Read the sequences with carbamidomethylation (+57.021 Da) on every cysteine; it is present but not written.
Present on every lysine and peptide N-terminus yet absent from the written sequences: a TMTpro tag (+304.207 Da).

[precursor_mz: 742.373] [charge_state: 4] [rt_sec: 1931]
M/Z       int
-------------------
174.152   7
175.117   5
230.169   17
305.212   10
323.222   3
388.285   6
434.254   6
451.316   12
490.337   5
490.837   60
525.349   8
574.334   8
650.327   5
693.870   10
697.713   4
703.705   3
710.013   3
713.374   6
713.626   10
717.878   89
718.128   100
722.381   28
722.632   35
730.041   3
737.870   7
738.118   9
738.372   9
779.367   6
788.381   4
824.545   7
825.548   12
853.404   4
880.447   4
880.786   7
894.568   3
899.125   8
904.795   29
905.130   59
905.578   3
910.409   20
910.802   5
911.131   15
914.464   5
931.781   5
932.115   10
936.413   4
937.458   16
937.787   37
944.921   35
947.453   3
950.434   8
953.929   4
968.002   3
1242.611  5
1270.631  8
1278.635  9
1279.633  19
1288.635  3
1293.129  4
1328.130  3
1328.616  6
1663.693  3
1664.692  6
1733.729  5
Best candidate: ESEEGNPVRGSEEDS[+79.9663]PKK [90%]
Modified residues: phosphorylation on S15; Calculated mass: 2965.4852 Da; Intensity explained: 47%; Bonds covered: 8 of 17; Organism: Homo sapiens; Neutral mass: 2965.463 Da; Residues the ladder does not order: S2-E3, G5-N6, P7-E12, E13-D14, P16-K17
Assigned peaks: tag ion at 305.212; b1 at 434.254; y1 at 451.316; y3^2+ at 490.837; y4-H3PO4^2+ at 525.349; y4^2+ at 574.334; b3 at 650.327; precursor-H3PO4^4+ at 717.878; precursor-H3PO4^4+ isotope at 718.128; y14^3+ at 730.041; precursor-H2O^4+ at 737.870; precursor-NH3^4+ at 738.118; precursor-NH3^4+ isotope at 738.372; b4 at 779.367; b12^2+ at 788.381; b14^2+ at 910.409; b15-H3PO4^2+ at 944.921; b6 at 950.434

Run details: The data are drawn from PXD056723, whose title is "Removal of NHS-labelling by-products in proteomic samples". Organisms in this study: Homo sapiens and Bos taurus. The sample: strain: Expi293; material: cell line tryptic peptides; treatment: pooled quench conditions; extract: phosphopeptide enriched (Zr IMAC); pooled channels: Tris, hydroxylamine, methylamine quench. Cleaved with trypsin. Fragmentation was carried out by HCD, with Orbitrap Ascend as the instrument.